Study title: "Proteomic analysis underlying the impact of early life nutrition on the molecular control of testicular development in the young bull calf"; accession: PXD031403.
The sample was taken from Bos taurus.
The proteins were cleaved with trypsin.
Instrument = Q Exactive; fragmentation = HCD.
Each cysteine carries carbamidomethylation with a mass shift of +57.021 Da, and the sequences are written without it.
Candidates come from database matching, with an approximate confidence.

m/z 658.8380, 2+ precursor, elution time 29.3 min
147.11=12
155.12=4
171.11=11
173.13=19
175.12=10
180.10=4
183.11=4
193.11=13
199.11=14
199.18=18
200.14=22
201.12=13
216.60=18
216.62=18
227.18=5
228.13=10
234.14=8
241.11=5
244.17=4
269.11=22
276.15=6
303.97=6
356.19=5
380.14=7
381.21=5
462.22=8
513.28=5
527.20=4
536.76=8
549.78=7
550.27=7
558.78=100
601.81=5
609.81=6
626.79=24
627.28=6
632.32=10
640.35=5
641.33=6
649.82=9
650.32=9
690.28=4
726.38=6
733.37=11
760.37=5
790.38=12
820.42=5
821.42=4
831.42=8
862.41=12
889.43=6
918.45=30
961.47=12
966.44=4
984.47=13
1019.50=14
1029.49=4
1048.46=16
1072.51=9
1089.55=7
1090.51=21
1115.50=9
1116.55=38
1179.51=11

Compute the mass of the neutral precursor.
1315.661 Da, calculated as (m/z − 1.00728) × 2.

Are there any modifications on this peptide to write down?
No.

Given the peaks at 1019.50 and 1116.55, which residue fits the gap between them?
The interval measures 97.05 and matches proline (P), residue mass 97.05.

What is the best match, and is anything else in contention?
VTPTSAQGLGEEK
Match probability: 99%

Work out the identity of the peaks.
147.11 (y1), 173.13 (a2), 183.11 (b2-H2O), 201.12 (b2), 228.13 (internal-GLG), 276.15 (y2), 356.19 (internal-QGLG), 381.21 (b4-H2O), 462.22 (y4), 549.78 (y11-H2O^2+), 558.78 (y11^2+), 632.32 (y6), 831.42 (y8), 918.45 (y9), 1019.50 (y10), 1116.55 (y11)

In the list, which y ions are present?
y1, y2, y4, y6, y8, y9, y10 and y11.

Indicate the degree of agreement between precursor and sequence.
The error is -0.4 ppm relative to the theoretical m/z of 658.8383.

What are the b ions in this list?
b2.